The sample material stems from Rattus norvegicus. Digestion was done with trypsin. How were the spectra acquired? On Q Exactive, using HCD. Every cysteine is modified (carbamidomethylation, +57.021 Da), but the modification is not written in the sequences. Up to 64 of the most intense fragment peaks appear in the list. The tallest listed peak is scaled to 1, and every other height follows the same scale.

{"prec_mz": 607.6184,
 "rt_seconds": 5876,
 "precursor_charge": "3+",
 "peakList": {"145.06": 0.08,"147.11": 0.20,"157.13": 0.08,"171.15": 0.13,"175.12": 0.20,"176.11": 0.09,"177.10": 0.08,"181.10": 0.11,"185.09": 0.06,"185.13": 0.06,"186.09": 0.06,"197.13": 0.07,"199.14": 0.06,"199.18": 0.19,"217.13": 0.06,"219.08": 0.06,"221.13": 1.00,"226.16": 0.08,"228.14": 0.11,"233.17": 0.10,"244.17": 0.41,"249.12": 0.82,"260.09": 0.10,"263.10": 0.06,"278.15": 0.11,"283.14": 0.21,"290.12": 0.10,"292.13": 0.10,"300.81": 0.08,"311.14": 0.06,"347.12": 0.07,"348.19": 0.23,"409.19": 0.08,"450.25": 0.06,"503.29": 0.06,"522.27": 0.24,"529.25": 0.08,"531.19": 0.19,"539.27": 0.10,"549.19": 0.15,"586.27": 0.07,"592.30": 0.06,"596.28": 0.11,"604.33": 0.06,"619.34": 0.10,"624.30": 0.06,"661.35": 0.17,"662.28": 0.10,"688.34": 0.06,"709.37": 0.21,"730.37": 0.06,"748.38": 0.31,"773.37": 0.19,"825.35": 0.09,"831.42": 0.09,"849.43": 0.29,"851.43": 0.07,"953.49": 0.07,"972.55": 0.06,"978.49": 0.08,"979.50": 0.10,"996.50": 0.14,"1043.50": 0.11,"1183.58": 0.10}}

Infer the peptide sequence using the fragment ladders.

Since the precursor at m/z 607.6184 has charge 3+, its neutral mass is 1819.833 Da.

y ions read from the C-terminal end; the starting point is water plus a proton (19.018):
y1 147.11: +128.09 = K
y2 244.17: +97.06 = P
y 503.29: +259.12 = a gap that may be K + M (this step gives no order)
y 604.33: +101.04 = T
y 661.35: +57.02 = G
y 748.38: +87.03 = S
y 849.43: +101.05 = T
y 996.50: +147.07 = F
Last y ion to MH+: 824.34 = an unresolved gap

b-ion series, N-terminus onward, starting at 1.007 (a proton):
b2 145.06: +144.05 = a gap that may be G + S (this step gives no order)
b3 260.09: +115.03 = D
b4 347.12: +87.03 = S
b6 549.19: +202.07 = a gap that may be A + M, or D + S (this step gives no order)
b7 662.28: +113.09 = L/I
b8 825.35: +163.07 = Y

That gives <gap 144.05>DS<gap 202.07>LYFTSGT<gap 259.12>PK; these steps do not settle the rest. Leu and Ile weigh the same, so both are written L.

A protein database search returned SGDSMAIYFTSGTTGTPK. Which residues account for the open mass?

The gap of 144.05 is SG, calculated 144.053.
The gap of 202.07 is MA, calculated 202.078.
The gap of 259.12 is TGT, calculated 259.117.
The peptide's calculated mass is 1819.830 Da.

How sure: 99%
Peaks accounted for:
ion	m/z
y1	147.11
y2	244.17
y5	503.29
y6	604.33
y7	661.35
y8	748.38
y9	849.43
y10	996.50
b2	145.06
b3	260.09
b4	347.12
b6	549.19
b7	662.28
b8	825.35
y2-H2O	226.16
y8-H2O	730.37
y9-H2O	831.42
y10-H2O	978.49
b6-H2O	531.19
int(SMA)	290.12
int(AIY)	348.19